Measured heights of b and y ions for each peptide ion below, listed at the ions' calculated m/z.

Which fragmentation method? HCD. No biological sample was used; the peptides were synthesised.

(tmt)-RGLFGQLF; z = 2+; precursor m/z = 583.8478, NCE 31
166.086[0.23] "y1" / 279.170[0.18] "y2" / 380.737[0.09] "b5²⁺"
444.766[1.00] "b6²⁺" / 501.308[0.58] "b7²⁺" / 556.377[0.07] "b3"
703.445[0.07] "b4" / 760.467[0.11] "b5" / 888.525[0.69] "b6"
1001.609[0.09] "b7"

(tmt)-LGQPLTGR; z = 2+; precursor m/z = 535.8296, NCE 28
175.119[0.42] "y1" / 232.140[0.09] "y2" / 333.188[0.07] "y3"
343.254[0.71] "b1" / 400.276[0.11] "b2" / 528.334[1.00] "b3"
543.325[0.42] "y5" / 671.383[0.05] "y6" / 728.405[0.50] "y7"
738.471[0.28] "b5" / 839.519[0.17] "b6" / 896.540[0.12] "b7"

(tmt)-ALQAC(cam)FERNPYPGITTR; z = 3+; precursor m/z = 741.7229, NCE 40
175.119[0.80] "y1" / 276.167[0.13] "y2" / 301.207[0.51] "b1"
322.690[0.06] "y6²⁺" / 377.214[0.11] "y3" / 404.222[0.01] "y7²⁺"
414.291[0.39] "b2" / 490.298[0.04] "y4" / 542.350[0.61] "b3"
547.320[0.13] "y5" / 587.820[0.17] "y10²⁺" / 603.319[0.35] "b8²⁺"
613.387[0.51] "b4" / 644.373[0.92] "y6" / 652.341[0.04] "y11²⁺"
660.340[0.58] "b9²⁺" / 708.866[0.16] "b10²⁺" / 725.875[0.05] "y12²⁺"
773.418[0.44] "b5" / 790.398[0.41] "b11²⁺" / 805.891[0.04] "y13²⁺"
807.436[0.16] "y7" / 838.924[0.05] "b12²⁺" / 841.409[0.07] "y14²⁺"
867.435[0.43] "b13²⁺" / 904.489[1.00] "y8" / 920.486[0.17] "b6"
923.977[0.06] "b14²⁺" / 961.981[0.13] "y16²⁺" / 974.501[0.09] "b15²⁺"
1018.532[0.40] "y9" / 1025.025[0.09] "b16²⁺" / 1049.529[0.24] "b7"
1205.630[0.03] "b8" / 1319.673[0.03] "b9" / 1416.726[0.02] "b10"
1579.789[0.02] "b11"

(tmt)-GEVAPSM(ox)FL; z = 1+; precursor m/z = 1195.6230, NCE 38
279.170[0.04] "y2" / 287.192[0.10] "b1" / 416.234[1.00] "b2"
426.206[0.02] "y3" / 515.303[0.88] "b3" / 586.340[0.74] "b4"
610.291[0.03] "y5" / 683.393[0.04] "b5" / 770.425[0.11] "b6"

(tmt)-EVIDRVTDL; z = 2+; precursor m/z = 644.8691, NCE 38
132.102[0.04] "y1" / 247.129[0.09] "y2" / 348.177[0.03] "y3"
359.213[0.25] "b1" / 421.750[0.28] "b5²⁺" / 458.281[0.21] "b2"
471.285[0.03] "b6²⁺" / 521.808[0.10] "b7²⁺" / 571.365[0.24] "b3"
579.322[1.00] "b8²⁺" / 603.346[0.26] "y5" / 686.392[0.29] "b4"
718.373[0.04] "y6" / 831.457[0.06] "y7" / 930.525[0.12] "y8"

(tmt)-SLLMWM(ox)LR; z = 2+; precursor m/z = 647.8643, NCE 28
175.119[0.59] "y1" / 288.203[0.18] "y2" / 317.202[0.39] "b1"
430.286[0.31] "b2" / 543.370[0.47] "b3" / 621.318[0.06] "y4"
674.411[1.00] "b4" / 752.358[0.14] "y5" / 860.490[0.57] "b5"
865.442[0.13] "y6" / 978.526[0.16] "y7" / 1007.526[0.37] "b6"
1120.610[0.13] "b7"

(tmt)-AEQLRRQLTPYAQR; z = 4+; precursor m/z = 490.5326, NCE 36
175.119[0.56] "y1" / 301.207[0.10] "b1" / 303.178[0.07] "y2"
317.669[0.32] "y5²⁺" / 328.536[0.08] "b6³⁺" / 374.215[0.36] "y3"
408.917[0.04] "b8³⁺" / 414.250[0.04] "b5²⁺" / 430.250[0.19] "b2"
442.600[0.15] "b9³⁺" / 467.941[0.03] "y11³⁺" / 492.301[0.19] "b6²⁺"
510.627[0.16] "y12³⁺" / 529.305[0.30] "b11³⁺" / 537.278[0.37] "y4"
552.984[0.19] "b12³⁺" / 553.641[0.11] "y13³⁺" / 556.330[0.01] "b7²⁺"
558.308[0.08] "b3" / 566.815[0.03] "y9²⁺" / 595.670[0.21] "b13³⁺"
634.331[1.00] "y5" / 735.378[0.07] "y6" / 793.454[0.04] "b11²⁺"
848.462[0.03] "y7"

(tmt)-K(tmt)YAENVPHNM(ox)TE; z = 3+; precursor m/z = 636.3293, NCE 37
148.060[0.02] "y1" / 249.108[0.04] "y2" / 294.218[0.04] "b1²⁺"
375.749[0.04] "b2²⁺" / 396.144[0.01] "y3" / 411.268[0.06] "b3²⁺"
475.789[0.18] "b4²⁺" / 510.186[0.02] "y4" / 532.811[1.00] "b5²⁺"
582.345[0.94] "b6²⁺" / 587.428[0.02] "b1" / 630.871[0.07] "b7²⁺"
647.245[0.01] "y5" / 699.401[0.06] "b8²⁺" / 744.298[0.02] "y6"
756.422[0.02] "b9²⁺" / 1064.614[0.04] "b5" / 1163.682[0.04] "b6"

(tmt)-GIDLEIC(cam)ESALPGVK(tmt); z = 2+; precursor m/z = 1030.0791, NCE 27
287.192[0.02] "b1" / 376.276[0.41] "y1" / 400.276[0.04] "b2"
475.344[0.04] "y2" / 515.303[0.33] "b3" / 532.366[0.02] "y3"
628.387[0.09] "b4" / 629.418[1.00] "y4" / 742.502[0.10] "y5"
757.429[0.20] "b5" / 813.540[0.04] "y6" / 870.513[0.15] "b6"
900.572[0.06] "y7" / 1159.587[0.07] "b8" / 1189.645[0.07] "y9"
1246.619[0.03] "b9" / 1302.729[0.07] "y10" / 1317.656[0.08] "b10"
1430.740[0.27] "b11" / 1431.771[0.14] "y11" / 1544.856[0.06] "y12"
1683.882[0.04] "b14"

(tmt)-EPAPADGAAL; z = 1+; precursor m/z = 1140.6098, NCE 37
203.139[0.03] "y2" / 359.213[1.00] "b1" / 446.225[0.01] "y5"
456.266[0.44] "b2" / 527.303[0.48] "b3" / 614.314[0.17] "y7"
624.355[0.03] "b4" / 685.352[0.02] "y8" / 695.393[0.06] "b5"
782.404[0.04] "y9" / 810.419[0.23] "b6" / 867.441[0.07] "b7"
938.478[0.06] "b8" / 1009.515[0.02] "b9"

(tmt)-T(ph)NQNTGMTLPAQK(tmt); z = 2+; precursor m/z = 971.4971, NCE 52
376.276[1.00] "y1" / 504.334[0.41] "y2" / 575.371[0.34] "y3"
672.424[0.75] "y4"

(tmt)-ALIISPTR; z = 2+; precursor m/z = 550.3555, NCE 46
175.119[0.58] "y1" / 276.167[0.02] "y2" / 301.207[0.62] "b1"
373.219[0.14] "y3" / 414.291[1.00] "b2" / 460.251[0.12] "y4"
527.375[0.90] "b3" / 573.336[0.10] "y5" / 640.460[0.22] "b4"
686.420[0.07] "y6" / 727.492[0.10] "b5" / 799.504[0.07] "y7"